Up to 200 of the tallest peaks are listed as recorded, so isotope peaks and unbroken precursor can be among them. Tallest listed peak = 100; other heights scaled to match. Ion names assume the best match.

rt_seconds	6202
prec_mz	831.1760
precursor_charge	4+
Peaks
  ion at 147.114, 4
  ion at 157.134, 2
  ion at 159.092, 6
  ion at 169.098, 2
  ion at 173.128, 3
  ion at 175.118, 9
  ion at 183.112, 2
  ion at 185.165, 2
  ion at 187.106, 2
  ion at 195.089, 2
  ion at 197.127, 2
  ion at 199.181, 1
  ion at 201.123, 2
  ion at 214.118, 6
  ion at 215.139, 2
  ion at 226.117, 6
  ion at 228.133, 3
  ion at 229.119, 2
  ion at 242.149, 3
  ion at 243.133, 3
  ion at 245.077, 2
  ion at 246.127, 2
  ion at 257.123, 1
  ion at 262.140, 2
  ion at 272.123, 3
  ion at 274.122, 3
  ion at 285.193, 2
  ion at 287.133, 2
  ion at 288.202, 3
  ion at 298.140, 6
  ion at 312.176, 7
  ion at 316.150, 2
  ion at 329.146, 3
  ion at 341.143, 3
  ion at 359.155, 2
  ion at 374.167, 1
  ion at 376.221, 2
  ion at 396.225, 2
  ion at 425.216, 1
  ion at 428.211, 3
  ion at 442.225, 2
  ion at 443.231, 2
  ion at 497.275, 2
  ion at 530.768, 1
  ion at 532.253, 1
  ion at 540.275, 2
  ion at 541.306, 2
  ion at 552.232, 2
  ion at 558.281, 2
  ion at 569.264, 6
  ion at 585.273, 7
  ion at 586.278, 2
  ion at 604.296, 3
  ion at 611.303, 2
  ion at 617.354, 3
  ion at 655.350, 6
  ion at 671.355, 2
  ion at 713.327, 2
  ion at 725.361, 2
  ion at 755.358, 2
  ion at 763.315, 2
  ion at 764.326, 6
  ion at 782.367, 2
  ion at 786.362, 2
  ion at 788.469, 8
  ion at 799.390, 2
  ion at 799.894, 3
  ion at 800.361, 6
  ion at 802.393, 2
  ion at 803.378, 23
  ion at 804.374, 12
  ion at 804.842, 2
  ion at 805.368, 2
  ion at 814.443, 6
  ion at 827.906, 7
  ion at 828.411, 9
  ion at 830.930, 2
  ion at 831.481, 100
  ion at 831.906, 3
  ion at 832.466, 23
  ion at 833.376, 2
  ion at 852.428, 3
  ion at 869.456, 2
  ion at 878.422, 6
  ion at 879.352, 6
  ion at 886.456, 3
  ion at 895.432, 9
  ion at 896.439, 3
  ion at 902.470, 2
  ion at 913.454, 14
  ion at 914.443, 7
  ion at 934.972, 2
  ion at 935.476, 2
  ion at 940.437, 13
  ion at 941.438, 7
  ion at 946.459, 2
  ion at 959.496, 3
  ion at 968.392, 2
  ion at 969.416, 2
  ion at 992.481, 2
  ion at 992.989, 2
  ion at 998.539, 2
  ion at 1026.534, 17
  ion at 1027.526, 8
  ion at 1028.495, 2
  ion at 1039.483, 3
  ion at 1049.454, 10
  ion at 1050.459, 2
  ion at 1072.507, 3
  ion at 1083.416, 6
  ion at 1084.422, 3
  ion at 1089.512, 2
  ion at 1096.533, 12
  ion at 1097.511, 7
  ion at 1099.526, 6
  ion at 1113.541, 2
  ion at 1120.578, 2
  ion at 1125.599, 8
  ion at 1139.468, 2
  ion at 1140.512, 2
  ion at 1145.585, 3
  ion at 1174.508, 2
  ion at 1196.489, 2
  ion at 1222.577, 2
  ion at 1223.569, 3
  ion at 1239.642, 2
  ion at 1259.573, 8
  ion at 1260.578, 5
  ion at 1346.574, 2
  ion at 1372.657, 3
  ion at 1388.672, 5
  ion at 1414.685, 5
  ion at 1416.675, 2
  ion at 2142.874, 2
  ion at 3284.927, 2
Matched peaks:
175.118 → y1 +R
425.216 → y3 +YS
569.264 → y5 +GS
803.378 → y7 +PH
940.437 → y8 +H
1039.483 → y9 +V
1096.533 → y10 +G
1259.573 → y11 +Y
1372.657 → y12 +L
799.390 → y14^2 +PQ
827.906 → y15^2 +G
878.422 → y16^2 +T
934.972 → y17^2 +L
992.481 → y18^2 +D
585.273 → b5
713.327 → b7 +GA
800.361 → b8 +S
913.454 → b9 +L
1026.534 → b10 +I
1125.599 → b11 +V
1239.642 → b13 +GG
552.232 → y5-NH3
786.362 → y7-NH3
274.122 → b2-H2O
782.367 → b8-H2O
895.432 → b9-H2O
902.470 → b19-H2O^2
998.539 → a10
214.118 → VGG internal
228.133 → VGA internal
272.123 → GVD internal
329.146 → GGVD internal
396.225 → GPQL internal
586.278 → b5 isotope
799.894 → y14^2 isotope
804.374 → y7 isotope
828.411 → y15^2 isotope
896.439 → b9-H2O isotope
935.476 → y17^2 isotope
941.438 → y8 isotope
992.989 → y18^2 isotope
1260.578 → y11 isotope
Candidate peptides:
1) YQGHVGASLIVGGVDLTGPQLYGVHPHGSYSR (prob. 0.99)
Elemental formula: C149H225N43O44
Calculated monoisotopic mass: 3320.6691 Da
Bonds covered: 21 of 31
Protein: Proteasome subunit beta type-10 (PSMB10, P40306)
Position in protein: 129-160
Protein's organism: Homo sapiens
Precursor neutral mass: 3320.675 Da

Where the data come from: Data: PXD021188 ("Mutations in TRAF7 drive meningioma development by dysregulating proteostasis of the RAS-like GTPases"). Source species: Homo sapiens. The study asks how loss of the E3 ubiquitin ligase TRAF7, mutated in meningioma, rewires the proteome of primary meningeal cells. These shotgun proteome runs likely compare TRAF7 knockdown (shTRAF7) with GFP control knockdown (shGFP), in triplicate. Sample details: material: primary meningeal cells; extract: tryptic digest, total proteome. Proteins were subjected to digestion with trypsin. Measured on Q Exactive HF.